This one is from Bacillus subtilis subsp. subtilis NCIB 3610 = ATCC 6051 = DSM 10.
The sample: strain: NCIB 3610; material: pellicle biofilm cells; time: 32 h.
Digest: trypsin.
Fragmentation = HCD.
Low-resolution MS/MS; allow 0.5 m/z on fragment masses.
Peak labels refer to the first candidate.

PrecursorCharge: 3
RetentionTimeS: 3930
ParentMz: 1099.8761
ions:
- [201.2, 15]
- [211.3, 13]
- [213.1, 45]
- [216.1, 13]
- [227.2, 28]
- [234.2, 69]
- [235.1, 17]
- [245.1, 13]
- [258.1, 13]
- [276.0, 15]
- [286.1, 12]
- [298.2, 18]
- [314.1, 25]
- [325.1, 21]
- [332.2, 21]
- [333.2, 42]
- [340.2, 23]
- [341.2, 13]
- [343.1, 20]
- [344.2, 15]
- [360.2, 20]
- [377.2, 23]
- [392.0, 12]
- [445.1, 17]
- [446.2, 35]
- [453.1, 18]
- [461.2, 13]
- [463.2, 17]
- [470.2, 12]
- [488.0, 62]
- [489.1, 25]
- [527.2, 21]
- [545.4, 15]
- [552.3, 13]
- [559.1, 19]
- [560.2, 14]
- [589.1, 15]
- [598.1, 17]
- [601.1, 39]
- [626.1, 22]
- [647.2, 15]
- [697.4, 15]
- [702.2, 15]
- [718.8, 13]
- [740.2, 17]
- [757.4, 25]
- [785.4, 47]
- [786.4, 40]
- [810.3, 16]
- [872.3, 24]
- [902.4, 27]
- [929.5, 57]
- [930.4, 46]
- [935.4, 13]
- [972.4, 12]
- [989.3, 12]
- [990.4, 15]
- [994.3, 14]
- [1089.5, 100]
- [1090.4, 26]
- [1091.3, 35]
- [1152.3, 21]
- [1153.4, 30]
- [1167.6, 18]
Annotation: y2 (234.2); y3 (333.2); y4 (446.2); y7 (785.4); y9 (929.5); y10 (1089.5); y10++ (545.4); y16++ (902.4); b3 (343.1); b5 (527.2); b3-H2O (325.1); b9-NH3 (972.4); a2 (201.2); y10 iso1 (1090.4)
Matches: {"EVNPSPYMAYLETPDFQIIC(cam)GSPELLVSK": "90%"}
Modifications: carbamidomethylation on C20
Molecular formula: C149H229N33O47S2
Calculated monoisotopic mass: 3296.5985 Da
From protein: Aminodeoxychorismate synthase component 1 (pabB, P28820)
Taxon: Bacillus subtilis